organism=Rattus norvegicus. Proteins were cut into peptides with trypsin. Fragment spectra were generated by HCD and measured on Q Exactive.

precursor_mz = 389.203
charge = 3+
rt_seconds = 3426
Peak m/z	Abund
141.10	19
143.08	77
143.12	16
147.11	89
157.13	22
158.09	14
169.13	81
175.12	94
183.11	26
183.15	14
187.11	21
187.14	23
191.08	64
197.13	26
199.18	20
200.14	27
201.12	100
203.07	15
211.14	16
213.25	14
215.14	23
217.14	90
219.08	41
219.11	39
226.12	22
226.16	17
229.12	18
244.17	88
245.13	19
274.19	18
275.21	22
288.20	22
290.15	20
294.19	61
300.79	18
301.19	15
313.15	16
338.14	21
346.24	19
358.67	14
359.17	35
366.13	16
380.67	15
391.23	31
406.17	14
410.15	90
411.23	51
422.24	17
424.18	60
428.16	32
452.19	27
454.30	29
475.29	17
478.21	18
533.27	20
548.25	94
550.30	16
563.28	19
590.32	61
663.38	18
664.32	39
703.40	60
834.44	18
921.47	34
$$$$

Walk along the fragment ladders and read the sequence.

The precursor has m/z 389.203 and charge 3+, which gives a neutral mass of 1164.587 Da.

y-ion ladder, read starting at the C-terminus, from H2O plus a proton (19.018):
y1 147.11: +128.09 = K
y2 275.21: +128.10 = K
y3 346.24: +71.03 = A
y4 475.29: +129.05 = E
y5 590.32: +115.03 = D
y6 703.40: +113.08 = L/I
y7 834.44: +131.04 = M
y8 921.47: +87.03 = S
Beyond the last y ion, up to the whole peptide (MH+): 244.12 = perhaps F + P, or L/I + M (order unknown)

The steps fix {244.12}SMLDEAKK, where a mass stands for residues that they leave open. Any L could be I.

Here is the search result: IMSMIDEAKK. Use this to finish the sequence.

IM weighs 244.125, for the gap of 244.12.
Whole peptide: calculated 1164.588 Da, measured 1164.587.

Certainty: high
Peaks accounted for: {"147.11": "y1", "217.14": "a2", "245.13": "b2", "275.21": "y2", "346.24": "y3", "475.29": "y4", "590.32": "y5", "703.40": "y6", "834.44": "y7", "921.47": "y8"}